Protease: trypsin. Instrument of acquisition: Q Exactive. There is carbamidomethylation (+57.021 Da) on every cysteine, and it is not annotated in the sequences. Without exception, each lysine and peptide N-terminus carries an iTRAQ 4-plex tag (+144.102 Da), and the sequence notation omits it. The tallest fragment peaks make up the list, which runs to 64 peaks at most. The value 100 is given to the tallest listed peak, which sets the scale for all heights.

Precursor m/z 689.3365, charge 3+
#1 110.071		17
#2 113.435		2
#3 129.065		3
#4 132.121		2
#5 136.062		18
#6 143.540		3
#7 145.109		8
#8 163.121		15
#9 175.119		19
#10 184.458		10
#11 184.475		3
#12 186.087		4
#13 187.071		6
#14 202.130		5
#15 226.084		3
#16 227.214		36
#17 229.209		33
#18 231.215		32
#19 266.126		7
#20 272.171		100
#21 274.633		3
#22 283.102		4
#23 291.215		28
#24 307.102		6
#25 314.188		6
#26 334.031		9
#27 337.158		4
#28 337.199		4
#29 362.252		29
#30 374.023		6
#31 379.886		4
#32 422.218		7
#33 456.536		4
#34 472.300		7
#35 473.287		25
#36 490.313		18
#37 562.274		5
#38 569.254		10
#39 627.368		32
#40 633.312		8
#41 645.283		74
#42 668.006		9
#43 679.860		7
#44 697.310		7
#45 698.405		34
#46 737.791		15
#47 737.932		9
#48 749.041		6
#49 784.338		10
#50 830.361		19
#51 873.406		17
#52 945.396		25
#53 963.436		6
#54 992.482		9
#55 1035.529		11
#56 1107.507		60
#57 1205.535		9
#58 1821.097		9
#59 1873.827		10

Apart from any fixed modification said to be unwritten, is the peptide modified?
Yes. What should be reported: oxidation on M4.

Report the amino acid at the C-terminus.
K, that is, lysine.

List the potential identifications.
GYGM(ox)GASGEGQNVAHQAK - 99%

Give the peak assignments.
{"y5": 698.405, "y4": 627.368, "y2": 362.252, "y1": 291.215, "y3-17": 473.287, "y3": 490.313, "H immonium": 110.071, "b7": 784.338, "b4": 569.254, "parent-64(3+)": 668.006, "b12-64": 1205.535, "cleaved tag": 145.109, "y11-17(2+)": 633.312, "y3-18": 472.300, "b3": 422.218, "b6": 697.310, "y4(2+)": 314.188, "b5-64": 562.274, "b1": 202.130, "a2": 337.199}

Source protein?
Pyruvate dehydrogenase E1 component (aceE, A0A1D3IEW3), residues 392 to 409 (other genes whose proteins hold it: 1).

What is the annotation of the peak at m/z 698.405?
Assignment for m/z 698.405: y5, i.e. the last 5 residues (AHQAK), charge 1+.

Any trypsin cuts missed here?
It has none.